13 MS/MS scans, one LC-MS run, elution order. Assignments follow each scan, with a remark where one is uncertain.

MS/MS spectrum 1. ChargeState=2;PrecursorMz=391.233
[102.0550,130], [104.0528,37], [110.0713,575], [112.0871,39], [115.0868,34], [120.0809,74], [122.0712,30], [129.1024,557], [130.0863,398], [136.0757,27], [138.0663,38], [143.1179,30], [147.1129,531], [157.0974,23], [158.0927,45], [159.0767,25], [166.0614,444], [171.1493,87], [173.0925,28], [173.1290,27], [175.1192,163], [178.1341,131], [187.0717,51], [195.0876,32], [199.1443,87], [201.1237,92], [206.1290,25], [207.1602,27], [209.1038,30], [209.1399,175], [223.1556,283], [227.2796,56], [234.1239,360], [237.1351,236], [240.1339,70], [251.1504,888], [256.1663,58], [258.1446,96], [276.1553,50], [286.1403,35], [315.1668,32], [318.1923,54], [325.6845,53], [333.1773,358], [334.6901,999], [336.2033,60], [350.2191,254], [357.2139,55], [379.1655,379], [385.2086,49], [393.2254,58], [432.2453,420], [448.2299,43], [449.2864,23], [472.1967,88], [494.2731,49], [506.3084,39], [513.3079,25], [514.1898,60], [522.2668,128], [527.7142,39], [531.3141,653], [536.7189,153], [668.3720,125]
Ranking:
1. LHVVGEK: 99%
Bonds covered: 6 of 6
Specificity: one end was not made by the enzyme
Peak assignments: 102.06 is E immonium | 110.07 is H immonium | 129.10 is y1-H2O | 130.09 is y1-NH3 | 147.11 is y1 | 157.10 is int(VG) | 159.08 is int(GE-CO) | 171.15 is int(VV-CO) | 187.07 is int(GE) | 199.14 is int(VV) | 209.14 is int(HV-CO) | 223.16 is a2 | 237.14 is int(HV) | 251.15 is b2 | 256.17 is int(VVG) | 258.14 is y2-H2O | 276.16 is y2 | 286.14 is int(VGE) | 315.17 is y3-H2O | 325.68 is y6-H2O 2+ | 333.18 is y3 | 334.69 is y6 2+ | 336.20 is int(HVV) | 350.22 is b3 | 385.21 is int(VVGE) | 393.23 is int(HVVG) | 432.25 is y4 | 449.29 is b4 | 506.31 is b5 | 513.31 is y5-H2O | 531.31 is y5 | 668.37 is y6

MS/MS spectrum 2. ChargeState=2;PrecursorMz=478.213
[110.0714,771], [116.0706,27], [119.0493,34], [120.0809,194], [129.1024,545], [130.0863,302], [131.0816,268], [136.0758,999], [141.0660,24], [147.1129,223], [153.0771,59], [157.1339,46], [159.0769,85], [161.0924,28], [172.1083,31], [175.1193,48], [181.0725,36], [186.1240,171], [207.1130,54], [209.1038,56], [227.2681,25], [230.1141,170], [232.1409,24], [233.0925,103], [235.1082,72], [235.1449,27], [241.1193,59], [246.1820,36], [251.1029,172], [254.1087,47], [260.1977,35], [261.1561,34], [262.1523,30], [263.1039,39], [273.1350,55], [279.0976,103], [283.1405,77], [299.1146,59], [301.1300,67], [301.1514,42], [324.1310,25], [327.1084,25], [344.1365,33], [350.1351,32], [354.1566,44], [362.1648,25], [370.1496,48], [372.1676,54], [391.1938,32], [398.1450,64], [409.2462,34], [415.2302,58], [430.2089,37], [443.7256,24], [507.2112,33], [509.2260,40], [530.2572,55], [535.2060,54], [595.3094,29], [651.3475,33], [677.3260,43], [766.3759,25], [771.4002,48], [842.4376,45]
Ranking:
1. YDFDGKPN: 60%
Peak assignments: 120.08 is F immonium | 136.08 is Y immonium | 230.11 is y2 | 251.10 is a2 | 279.10 is b2 | 301.15 is int(DGK) | 415.23 is y4 | 530.26 is y5 | 677.33 is y6

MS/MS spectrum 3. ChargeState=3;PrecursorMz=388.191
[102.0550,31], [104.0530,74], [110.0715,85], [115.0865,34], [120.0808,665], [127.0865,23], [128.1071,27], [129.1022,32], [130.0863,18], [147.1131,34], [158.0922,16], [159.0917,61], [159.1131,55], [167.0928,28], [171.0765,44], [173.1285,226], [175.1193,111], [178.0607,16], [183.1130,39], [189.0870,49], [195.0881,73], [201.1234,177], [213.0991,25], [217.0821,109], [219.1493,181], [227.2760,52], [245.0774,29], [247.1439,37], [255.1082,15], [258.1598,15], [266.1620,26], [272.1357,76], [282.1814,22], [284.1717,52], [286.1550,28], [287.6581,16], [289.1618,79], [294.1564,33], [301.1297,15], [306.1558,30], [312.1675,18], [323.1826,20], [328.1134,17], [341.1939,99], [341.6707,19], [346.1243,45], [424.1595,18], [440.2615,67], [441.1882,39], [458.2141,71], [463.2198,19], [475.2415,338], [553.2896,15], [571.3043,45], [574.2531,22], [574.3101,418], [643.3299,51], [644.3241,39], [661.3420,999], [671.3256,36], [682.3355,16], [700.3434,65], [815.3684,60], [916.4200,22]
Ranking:
1. FVTDEMVGHK: 99%
Bonds covered: 8 of 9
Specificity: one end was not made by the enzyme
Peak assignments: 102.06 is E immonium | 104.05 is M immonium | 110.07 is H immonium | 120.08 is F immonium | 129.10 is y1-H2O | 130.09 is y1-NH3 | 147.11 is y1 | 219.15 is a2 | 247.14 is b2 | 266.16 is y2-H2O | 284.17 is y2 | 286.16 is y5 2+ | 294.16 is int(VGH) | 323.18 is y3-H2O | 328.11 is int(TDE-H2O) | 341.19 is y3 | 341.67 is y6-H2O 2+ | 346.12 is int(TDE) | 440.26 is y4 | 463.22 is b4 | 571.30 is y5 | 574.25 is b5-H2O | 682.34 is y6-H2O | 700.34 is y6 | 815.37 is y7 | 916.42 is y8

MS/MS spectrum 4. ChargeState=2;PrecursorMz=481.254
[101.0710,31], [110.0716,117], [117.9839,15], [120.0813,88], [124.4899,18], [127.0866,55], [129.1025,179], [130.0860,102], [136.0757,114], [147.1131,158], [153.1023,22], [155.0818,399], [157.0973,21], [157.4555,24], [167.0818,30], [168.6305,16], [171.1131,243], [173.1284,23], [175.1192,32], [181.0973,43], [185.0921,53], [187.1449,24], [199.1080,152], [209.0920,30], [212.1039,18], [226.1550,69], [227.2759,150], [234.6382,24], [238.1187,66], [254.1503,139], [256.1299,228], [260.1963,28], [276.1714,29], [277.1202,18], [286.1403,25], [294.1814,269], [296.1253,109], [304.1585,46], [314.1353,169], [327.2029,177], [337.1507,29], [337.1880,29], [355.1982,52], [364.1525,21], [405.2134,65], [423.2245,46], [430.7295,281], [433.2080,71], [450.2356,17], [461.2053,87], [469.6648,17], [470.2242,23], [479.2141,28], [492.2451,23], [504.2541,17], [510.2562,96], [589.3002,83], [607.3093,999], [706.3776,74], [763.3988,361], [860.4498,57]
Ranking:
1. TPGVPSEFK: 99%
Bonds covered: 8 of 8
Specificity: one end was not made by the enzyme
Peak assignments: 120.08 is F immonium | 127.09 is int(PG-CO) | 129.10 is y1-H2O | 130.09 is y1-NH3 | 147.11 is y1 | 155.08 is int(PG) | 157.10 is int(GV) | 167.08 is int(PS-H2O) | 171.11 is a2 | 181.10 is b2-H2O | 185.09 is int(PS) | 199.11 is b2 | 238.12 is b3-H2O | 254.15 is int(PGV) | 256.13 is b3 | 276.17 is y2-H2O | 277.12 is int(EF) | 294.18 is y2 | 296.13 is int(PSE-H2O) | 304.16 is y5 2+ | 314.14 is int(PSE) | 327.20 is a4 | 337.19 is b4-H2O | 355.20 is b4 | 364.15 is int(SEF) | 405.21 is y3-H2O | 423.22 is y3 | 430.73 is y8 2+ | 461.21 is int(PSEF) | 492.25 is y4-H2O | 510.26 is y4 | 589.30 is y5-H2O | 607.31 is y5 | 706.38 is y6 | 763.40 is y7 | 860.45 is y8

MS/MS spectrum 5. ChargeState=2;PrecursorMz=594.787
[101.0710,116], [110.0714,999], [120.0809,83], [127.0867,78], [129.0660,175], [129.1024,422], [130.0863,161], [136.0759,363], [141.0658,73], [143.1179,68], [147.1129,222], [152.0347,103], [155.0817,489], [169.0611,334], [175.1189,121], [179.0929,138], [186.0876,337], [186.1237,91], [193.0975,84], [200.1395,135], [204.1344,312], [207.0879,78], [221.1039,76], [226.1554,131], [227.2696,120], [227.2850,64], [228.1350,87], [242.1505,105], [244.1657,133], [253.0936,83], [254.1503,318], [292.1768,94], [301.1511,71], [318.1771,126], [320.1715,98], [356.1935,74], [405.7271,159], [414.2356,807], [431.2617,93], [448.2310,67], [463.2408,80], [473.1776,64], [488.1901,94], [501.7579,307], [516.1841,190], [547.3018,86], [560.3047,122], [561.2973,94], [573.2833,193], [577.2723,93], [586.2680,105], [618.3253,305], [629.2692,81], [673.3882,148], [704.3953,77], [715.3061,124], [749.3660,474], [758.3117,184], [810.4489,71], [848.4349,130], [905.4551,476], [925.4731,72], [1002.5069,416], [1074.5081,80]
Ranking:
1. [+43.0058]-GYDHLELNGK: 85%
Bonds covered: 8 of 9
Peak assignments: 110.07 is H immonium | 129.10 is y1-H2O | 130.09 is y1-NH3 | 136.08 is Y immonium | 147.11 is y1 | 186.12 is y2-H2O | 204.13 is y2 | 301.15 is y3-NH3 | 318.18 is y3 | 405.73 is y7 2+ | 414.24 is y4-NH3 | 431.26 is y4 | 463.24 is y8 2+ | 488.19 is a4 | 516.18 is b4 | 560.30 is y5 | 586.27 is parent-NH3 2+ | 629.27 is b5 | 673.39 is y6 | 758.31 is b6 | 810.45 is y7 | 925.47 is y8

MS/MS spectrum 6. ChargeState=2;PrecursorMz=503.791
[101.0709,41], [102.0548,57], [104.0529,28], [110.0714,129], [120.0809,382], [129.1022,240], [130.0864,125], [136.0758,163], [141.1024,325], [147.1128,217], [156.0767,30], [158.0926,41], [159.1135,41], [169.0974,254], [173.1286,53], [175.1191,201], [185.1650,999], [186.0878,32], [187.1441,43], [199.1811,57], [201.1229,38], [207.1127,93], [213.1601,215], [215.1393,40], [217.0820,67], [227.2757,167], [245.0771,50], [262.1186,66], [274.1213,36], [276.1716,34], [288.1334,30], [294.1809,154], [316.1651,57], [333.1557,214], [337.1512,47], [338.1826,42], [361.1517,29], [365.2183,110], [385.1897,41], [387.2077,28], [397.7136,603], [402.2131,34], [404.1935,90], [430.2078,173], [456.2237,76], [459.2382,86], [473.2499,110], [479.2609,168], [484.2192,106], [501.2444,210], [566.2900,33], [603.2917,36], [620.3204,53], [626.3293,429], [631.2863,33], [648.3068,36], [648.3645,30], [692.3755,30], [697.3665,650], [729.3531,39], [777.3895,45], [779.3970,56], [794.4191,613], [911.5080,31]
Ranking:
1. VIPAFNAFK: 50%
2. VLPAFNAFK: 50%
Peak assignments (top candidate): 120.08 is F immonium | 129.10 is y1-H2O | 130.09 is y1-NH3 | 141.10 is int(PA-CO) | 147.11 is y1 | 158.09 is int(NA-CO) | 169.10 is int(PA) | 185.17 is a2 | 186.09 is int(NA) | 213.16 is b2 | 262.12 is int(FN) | 276.17 is y2-H2O | 294.18 is y2 | 316.17 is int(PAF) | 333.16 is int(AFN) | 365.22 is y3 | 397.71 is y7 2+ | 404.19 is int(AFNA) | 430.21 is int(PAFN) | 479.26 is y4 | 501.24 is int(PAFNA) | 626.33 is y5 | 697.37 is y6 | 777.39 is y7-NH3 | 794.42 is y7

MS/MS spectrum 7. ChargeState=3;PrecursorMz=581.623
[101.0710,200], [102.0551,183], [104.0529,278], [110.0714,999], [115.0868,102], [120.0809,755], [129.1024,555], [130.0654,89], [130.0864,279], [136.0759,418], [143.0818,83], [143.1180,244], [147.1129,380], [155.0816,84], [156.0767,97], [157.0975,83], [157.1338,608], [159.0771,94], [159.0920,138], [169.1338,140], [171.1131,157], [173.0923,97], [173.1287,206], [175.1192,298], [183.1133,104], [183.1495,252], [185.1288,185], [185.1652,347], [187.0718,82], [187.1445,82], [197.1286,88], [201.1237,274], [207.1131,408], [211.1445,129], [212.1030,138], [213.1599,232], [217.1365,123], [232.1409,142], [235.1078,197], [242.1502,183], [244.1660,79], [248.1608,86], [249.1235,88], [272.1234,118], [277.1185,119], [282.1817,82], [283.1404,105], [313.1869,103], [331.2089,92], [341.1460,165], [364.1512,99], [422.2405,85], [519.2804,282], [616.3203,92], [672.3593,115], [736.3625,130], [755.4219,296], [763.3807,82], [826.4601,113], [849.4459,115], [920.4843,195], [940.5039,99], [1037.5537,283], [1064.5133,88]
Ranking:
1. [+43.0058]-DISFEAPNAPHVFQK: 80%
Peak assignments: 101.07 is Q immonium | 102.06 is E immonium | 110.07 is H immonium | 120.08 is F immonium | 129.10 is y1-H2O | 130.09 is y1-NH3 | 147.11 is y1 | 272.12 is b2 | 283.14 is int(APN) | 341.15 is b3-H2O | 364.15 is int(SFE) | 422.24 is y3 | 519.28 is y9 2+ | 616.32 is int(PNAPHV) | 736.36 is y13 2+ | 755.42 is y6 | 826.46 is y7 | 940.50 is y8 | 1037.55 is y9

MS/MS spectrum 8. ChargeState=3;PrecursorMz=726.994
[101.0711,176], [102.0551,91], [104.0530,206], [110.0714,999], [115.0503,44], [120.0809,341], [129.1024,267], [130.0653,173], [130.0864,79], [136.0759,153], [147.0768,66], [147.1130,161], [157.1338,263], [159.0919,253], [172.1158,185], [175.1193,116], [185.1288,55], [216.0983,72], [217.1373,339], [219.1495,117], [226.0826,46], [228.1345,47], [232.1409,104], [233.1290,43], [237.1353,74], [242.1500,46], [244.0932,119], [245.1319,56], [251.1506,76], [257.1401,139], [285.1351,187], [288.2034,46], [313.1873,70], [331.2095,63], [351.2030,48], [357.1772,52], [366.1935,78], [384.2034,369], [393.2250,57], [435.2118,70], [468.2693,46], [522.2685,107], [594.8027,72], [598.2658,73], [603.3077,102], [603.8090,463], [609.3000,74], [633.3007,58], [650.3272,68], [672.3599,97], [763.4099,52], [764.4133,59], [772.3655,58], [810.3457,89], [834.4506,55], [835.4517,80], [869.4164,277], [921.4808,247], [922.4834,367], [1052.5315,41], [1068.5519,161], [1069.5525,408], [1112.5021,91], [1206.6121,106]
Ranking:
1. LHMSEPDWAGGEPYTDAFR: 95%
Bonds covered: 9 of 18
Specificity: one end was not made by the enzyme
Peak assignments: 102.06 is E immonium | 104.05 is M immonium | 110.07 is H immonium | 120.08 is F immonium | 136.08 is Y immonium | 159.09 is W immonium | 175.12 is y1 | 226.08 is int(GGE-H2O) | 244.09 is int(GGE) | 251.15 is b2 | 393.23 is y3 | 435.21 is y7 2+ | 598.27 is b5 | 609.30 is y5 | 772.37 is y6 | 810.35 is b7 | 869.42 is y7 | 1112.50 is y10

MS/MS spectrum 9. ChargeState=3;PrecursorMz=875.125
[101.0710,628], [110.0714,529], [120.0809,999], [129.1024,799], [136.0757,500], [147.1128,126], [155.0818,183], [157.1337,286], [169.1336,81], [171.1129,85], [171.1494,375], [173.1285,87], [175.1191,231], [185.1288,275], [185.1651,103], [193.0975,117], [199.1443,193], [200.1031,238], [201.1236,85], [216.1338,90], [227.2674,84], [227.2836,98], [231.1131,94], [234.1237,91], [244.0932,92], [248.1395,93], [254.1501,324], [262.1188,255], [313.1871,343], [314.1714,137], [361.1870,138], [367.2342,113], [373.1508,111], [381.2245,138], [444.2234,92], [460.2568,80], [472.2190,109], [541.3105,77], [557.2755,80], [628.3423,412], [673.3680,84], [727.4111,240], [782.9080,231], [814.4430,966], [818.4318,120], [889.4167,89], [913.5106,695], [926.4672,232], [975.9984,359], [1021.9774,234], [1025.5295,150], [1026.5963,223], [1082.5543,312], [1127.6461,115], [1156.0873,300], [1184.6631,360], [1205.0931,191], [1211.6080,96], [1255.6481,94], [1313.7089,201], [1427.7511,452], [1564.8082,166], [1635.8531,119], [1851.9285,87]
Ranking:
1. IAQFNVVSEAHNEGTIVSVSD[-18.0106]GVIR: 80%
2. IAQFNVVSEAHNEGTIVSVS[-18.0106]DGVIR: 5%
Peak assignments (top candidate): 101.07 is Q immonium | 110.07 is H immonium | 120.08 is F immonium | 157.13 is a2 | 171.15 is int(VV-CO) | 175.12 is y1 | 185.13 is b2 | 199.14 is int(VV) | 200.10 is int(AQ) | 234.12 is int(FN-CO) | 244.09 is int(NE) | 262.12 is int(FN) | 313.19 is b3 | 361.19 is int(FNV) | 460.26 is b4 | 541.31 is y5 | 557.28 is b5-NH3 | 628.34 is y6 | 673.37 is b6 | 727.41 is y7 | 782.91 is y15 2+ | 814.44 is y8 | 818.43 is y16 2+ | 913.51 is y9 | 926.47 is y18 2+ | 976.00 is y19 2+ | 1025.53 is y20 2+ | 1026.60 is y10 | 1082.55 is y21 2+ | 1127.65 is y11 | 1156.09 is y22 2+ | 1184.66 is y12 | 1211.61 is y23-NH3 2+ | 1255.65 is y24 2+ | 1313.71 is y13 | 1427.75 is y14 | 1564.81 is y15 | 1635.85 is y16 | 1851.93 is y18

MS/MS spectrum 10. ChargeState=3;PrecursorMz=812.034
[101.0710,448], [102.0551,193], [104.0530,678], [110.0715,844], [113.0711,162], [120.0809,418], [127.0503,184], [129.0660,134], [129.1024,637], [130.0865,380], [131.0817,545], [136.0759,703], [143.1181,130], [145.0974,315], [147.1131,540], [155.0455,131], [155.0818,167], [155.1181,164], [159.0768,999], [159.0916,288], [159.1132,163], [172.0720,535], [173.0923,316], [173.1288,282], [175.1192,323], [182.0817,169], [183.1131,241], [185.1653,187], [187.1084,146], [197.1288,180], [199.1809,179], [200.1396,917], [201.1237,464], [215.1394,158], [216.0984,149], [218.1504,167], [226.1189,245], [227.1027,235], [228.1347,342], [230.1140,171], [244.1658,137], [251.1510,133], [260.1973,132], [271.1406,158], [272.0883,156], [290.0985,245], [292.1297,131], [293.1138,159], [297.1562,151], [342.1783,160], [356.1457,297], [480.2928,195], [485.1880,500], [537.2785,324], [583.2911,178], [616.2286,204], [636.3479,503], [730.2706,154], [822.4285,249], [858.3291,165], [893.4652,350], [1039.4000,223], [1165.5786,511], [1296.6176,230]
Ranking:
1. NATHLVWATGGGMVPEEEMNQY: 90%
Bonds covered: 8 of 21
Specificity: one end was not made by the enzyme
Peak assignments: 101.07 is Q immonium | 102.06 is E immonium | 104.05 is M immonium | 110.07 is H immonium | 136.08 is Y immonium | 159.09 is W immonium | 172.07 is int(GGG) | 182.08 is y1 | 216.10 is int(TGG) | 230.11 is int(ATG) | 292.13 is y2-H2O | 293.11 is y2-NH3 | 356.15 is int(PEE) | 485.19 is int(PEEE) | 537.28 is b5 | 583.29 is b12 2+ | 616.23 is int(PEEEM) | 636.35 is b6 | 730.27 is int(PEEEMN) | 822.43 is b7 | 893.47 is b8 | 1039.40 is y8 | 1165.58 is b12 | 1296.62 is b13

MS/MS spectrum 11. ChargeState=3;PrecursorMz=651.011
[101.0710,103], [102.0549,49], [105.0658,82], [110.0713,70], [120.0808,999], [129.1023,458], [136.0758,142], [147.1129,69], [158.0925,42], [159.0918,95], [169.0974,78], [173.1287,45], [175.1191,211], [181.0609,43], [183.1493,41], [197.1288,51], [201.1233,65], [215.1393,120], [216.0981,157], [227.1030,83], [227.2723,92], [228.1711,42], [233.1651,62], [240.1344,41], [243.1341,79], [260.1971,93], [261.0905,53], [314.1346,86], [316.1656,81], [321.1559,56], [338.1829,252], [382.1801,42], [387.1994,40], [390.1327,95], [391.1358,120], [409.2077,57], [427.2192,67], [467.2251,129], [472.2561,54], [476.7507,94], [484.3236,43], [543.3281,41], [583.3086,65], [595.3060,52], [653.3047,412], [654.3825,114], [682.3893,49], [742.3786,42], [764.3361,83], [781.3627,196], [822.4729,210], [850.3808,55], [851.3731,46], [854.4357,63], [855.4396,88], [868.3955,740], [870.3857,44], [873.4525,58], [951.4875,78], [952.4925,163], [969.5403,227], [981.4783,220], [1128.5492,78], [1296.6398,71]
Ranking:
1. VKPESLPAFISQWEYR selected as M+1: 98%
Bonds covered: 10 of 15
Peak assignments: 101.07 is Q immonium | 102.05 is E immonium | 120.08 is F immonium | 136.08 is Y immonium | 158.09 is y1-NH3 | 159.09 is W immonium | 169.10 is int(PA) | 173.13 is int(SL-CO) | 175.12 is y1 | 201.12 is int(SL) | 216.10 is int(SQ) | 227.10 is int(PE) | 228.17 is b2 | 314.13 is int(PES) | 316.17 is int(PAF) | 321.16 is y2-NH3 | 338.18 is y2 | 382.18 is y5-H2O 2+ | 427.22 is int(PESL) | 467.23 is y3 | 595.31 is int(PESLPA) | 653.30 is y4 | 654.38 is b6 | 764.34 is y5-NH3 | 781.36 is y5 | 822.47 is b8 | 850.38 is y6-H2O | 851.37 is y6-NH3 | 868.40 is y6 | 969.54 is b9 | 981.48 is y7 | 1128.55 is y8 | 1296.64 is y10

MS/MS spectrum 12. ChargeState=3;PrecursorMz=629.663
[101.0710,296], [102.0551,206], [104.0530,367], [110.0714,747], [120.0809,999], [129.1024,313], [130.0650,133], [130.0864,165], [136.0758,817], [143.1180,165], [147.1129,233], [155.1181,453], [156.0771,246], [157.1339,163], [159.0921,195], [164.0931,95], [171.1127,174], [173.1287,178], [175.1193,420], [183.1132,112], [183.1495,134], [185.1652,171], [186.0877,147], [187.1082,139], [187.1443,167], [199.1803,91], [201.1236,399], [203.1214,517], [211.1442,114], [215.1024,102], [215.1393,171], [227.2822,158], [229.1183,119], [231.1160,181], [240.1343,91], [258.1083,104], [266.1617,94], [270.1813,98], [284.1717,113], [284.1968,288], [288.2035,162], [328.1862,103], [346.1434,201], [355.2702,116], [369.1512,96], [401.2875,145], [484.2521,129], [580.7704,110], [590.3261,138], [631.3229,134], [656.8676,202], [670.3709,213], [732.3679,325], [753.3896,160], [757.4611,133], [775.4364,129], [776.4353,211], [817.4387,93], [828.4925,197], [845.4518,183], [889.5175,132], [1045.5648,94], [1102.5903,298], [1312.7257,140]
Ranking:
1. VMQESPLGSLLTFAEHK: 99%
Bonds covered: 10 of 16
Specificity: one end was not made by the enzyme
Peak assignments: 101.07 is Q immonium | 102.06 is E immonium | 104.05 is M immonium | 110.07 is H immonium | 120.08 is F immonium | 129.10 is y1-H2O | 130.09 is y1-NH3 | 147.11 is y1 | 203.12 is a2 | 231.12 is b2 | 266.16 is y2-H2O | 284.17 is y2 | 484.25 is y4 | 631.32 is y5 | 656.87 is y12 2+ | 732.37 is y6 | 845.45 is y7 | 1045.56 is y9 | 1102.59 is y10 | 1312.73 is y12

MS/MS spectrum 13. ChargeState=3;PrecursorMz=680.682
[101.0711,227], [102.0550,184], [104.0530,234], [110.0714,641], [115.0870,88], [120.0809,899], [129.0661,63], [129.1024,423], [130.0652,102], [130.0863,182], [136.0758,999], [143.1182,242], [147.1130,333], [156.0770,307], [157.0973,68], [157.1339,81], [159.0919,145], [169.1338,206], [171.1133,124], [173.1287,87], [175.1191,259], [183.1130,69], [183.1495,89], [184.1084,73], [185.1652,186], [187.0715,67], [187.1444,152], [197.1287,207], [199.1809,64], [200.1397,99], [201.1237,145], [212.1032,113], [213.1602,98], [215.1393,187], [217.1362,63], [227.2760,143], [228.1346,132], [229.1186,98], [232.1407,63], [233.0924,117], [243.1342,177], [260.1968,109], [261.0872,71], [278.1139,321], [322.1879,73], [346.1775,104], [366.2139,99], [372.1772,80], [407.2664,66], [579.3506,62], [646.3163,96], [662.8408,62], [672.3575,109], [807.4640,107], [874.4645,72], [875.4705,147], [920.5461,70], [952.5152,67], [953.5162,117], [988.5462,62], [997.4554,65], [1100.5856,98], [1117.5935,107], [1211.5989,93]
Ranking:
1. YNIEPVITLSHFEMPLH: 75%
Peak assignments: 102.06 is E immonium | 104.05 is M immonium | 110.07 is H immonium | 120.08 is F immonium | 136.08 is Y immonium | 156.08 is y1 | 261.09 is b2-NH3 | 278.11 is b2 | 366.21 is y3 | 662.84 is y11 2+ | 997.46 is y8 | 1211.60 is y10

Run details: Proteolysis was carried out with trypsin. MS/MS fragmentation: HCD.